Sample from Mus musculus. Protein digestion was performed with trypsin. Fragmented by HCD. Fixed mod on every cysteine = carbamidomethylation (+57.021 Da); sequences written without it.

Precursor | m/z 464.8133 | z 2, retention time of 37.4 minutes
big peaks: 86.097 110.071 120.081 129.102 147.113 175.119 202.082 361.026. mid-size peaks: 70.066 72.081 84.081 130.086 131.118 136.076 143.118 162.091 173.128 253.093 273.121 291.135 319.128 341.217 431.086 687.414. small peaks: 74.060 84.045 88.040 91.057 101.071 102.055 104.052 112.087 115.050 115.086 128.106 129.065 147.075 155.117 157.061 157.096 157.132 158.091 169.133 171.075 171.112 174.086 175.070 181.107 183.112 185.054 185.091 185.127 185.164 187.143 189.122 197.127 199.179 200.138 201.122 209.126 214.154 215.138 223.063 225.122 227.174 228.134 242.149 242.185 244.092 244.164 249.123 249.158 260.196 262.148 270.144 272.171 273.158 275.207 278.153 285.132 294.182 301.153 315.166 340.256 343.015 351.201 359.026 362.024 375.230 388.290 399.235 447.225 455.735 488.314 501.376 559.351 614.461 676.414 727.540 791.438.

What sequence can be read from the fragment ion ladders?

Precursor: m/z 464.8133; charge: 2+; neutral mass: 927.612 Da.

In the y series, reading runs from the C-terminus and begins at water plus a proton (19.018):
y1 147.113: +128.095 = K
y2 275.207: +128.094 = K
y3 388.290: +113.083 = L/I
y4 501.376: +113.086 = L/I
y5 614.461: +113.085 = L/I
y6 727.540: +113.079 = L/I
Step from the last y ion to MH+: 201.08 = a mass that would fit N + S

Reading the b ions from the N-terminus, with a proton (1.007) as the start:
b2 202.082: +201.075 = a mass that would fit N + S
b3 315.166: +113.084 = L/I

Together the steps give [201.075 Da]LLLLKK, with each open stretch written as its mass. L is written for L/I.

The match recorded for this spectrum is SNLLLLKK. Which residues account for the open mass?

The gap of 201.075 is SN, calculated 201.075.
The peptide's calculated mass is 927.612 Da.

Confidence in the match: confident
Peak annotations: 84.08: immonium K-17, 86.10: immonium L/I, 129.10: y(1)-18, 130.09: y(1)-17, 147.11: y(1), 174.09: a(2), 185.05: b(2)-17, 202.08: b(2), 275.21: y(2), 315.17: b(3), 340.26: internal LLL, 341.22: internal NLL, 388.29: y(3), 501.38: y(4), 614.46: y(5), 727.54: y(6)